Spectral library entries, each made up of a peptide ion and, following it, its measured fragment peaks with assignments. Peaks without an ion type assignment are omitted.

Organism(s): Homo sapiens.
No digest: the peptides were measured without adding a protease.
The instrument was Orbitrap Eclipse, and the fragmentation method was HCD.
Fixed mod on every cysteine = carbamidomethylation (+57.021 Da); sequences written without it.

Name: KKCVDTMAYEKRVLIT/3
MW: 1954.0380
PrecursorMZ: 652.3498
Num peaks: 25
120.064 17 y1+
129.101 100 b2++
136.074 43 imm. Y
257.196 18 b2+
375.132 24 int(CVD)
603.336 30 y10-H2O++
609.650 15 y15+++
631.320 26 b5+
646.685 19 p-NH3+++
662.861 17 y11++
729.491 54 y6+
732.375 14 b6+
747.367 17 b12-NH3++
841.420 15 y14-NH3++
849.931 43 y14++
858.540 45 y7+
861.958 33 b14++
862.457 47 b14++ isotope
863.410 20 b7+
913.976 42 y15++
918.491 19 b15++
934.455 16 b8+
1021.604 54 y8+
1092.631 71 y9+
1439.765 23 y12+
Confidence: 0.99

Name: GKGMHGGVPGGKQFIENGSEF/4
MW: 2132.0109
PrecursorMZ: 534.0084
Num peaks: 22
120.079 100 imm. F
166.085 76 y1+
186.123 7 b2+
277.119 24 y2-H2O+
313.146 6 b7++
340.198 10 int(PGGK)
362.681 17 b8++
511.248 13 b5+
568.267 6 b6+
587.301 6 b13-H2O++
596.300 7 b13++
625.297 9 b7+
669.840 9 b14++
670.344 10 b14++ isotope
696.360 14 a8+
706.347 8 b8-H2O+
724.356 70 b8+
790.906 8 b16++
791.401 13 b16++ isotope
876.430 8 b18++
910.951 9 b19-H2O++
911.443 13 b19-NH3++
Confidence: 0.99